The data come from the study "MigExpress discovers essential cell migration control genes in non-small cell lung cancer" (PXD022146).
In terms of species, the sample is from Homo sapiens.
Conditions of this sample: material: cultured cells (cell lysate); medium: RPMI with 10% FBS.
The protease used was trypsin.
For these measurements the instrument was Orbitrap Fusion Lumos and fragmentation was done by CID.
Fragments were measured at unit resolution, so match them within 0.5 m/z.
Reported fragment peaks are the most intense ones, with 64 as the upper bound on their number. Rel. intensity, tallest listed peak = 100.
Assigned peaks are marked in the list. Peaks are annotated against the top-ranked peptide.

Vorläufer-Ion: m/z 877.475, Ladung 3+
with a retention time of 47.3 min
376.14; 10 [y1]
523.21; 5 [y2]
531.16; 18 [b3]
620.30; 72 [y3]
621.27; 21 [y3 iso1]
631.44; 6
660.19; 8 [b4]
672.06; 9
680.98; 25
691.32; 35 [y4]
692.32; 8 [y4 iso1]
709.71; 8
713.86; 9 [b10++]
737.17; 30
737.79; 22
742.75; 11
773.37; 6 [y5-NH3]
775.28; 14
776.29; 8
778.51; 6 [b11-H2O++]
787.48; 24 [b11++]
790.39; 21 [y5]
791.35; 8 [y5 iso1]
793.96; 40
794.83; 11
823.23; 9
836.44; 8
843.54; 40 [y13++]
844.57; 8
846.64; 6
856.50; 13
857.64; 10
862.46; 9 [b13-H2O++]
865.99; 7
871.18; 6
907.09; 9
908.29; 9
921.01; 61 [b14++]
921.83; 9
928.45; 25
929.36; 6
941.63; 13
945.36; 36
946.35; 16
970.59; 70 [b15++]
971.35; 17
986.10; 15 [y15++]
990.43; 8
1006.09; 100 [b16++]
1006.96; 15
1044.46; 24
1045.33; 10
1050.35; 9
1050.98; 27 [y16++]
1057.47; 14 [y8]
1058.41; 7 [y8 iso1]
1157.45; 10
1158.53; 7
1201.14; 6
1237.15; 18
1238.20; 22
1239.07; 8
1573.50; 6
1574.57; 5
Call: [+229.1629]-EGDEQRTFFSFPAVVAPFK[+229.1629]
Estimated probability: 0.99
Modified residues: a TMT 6/10/11-plex tag on the N-terminus and a TMT 6/10/11-plex tag on K19
Chemical formula: C118[13C]8H186N26[15N]2O33
Share of listed intensity explained: 53%
Source protein: Glycine--tRNA ligase (GARS1, P41250)
Taxon: Homo sapiens
Measured neutral mass: 2629.403 Da
Order taken from the database: E1-D3, Q5-R6, T7-S10, P12-V14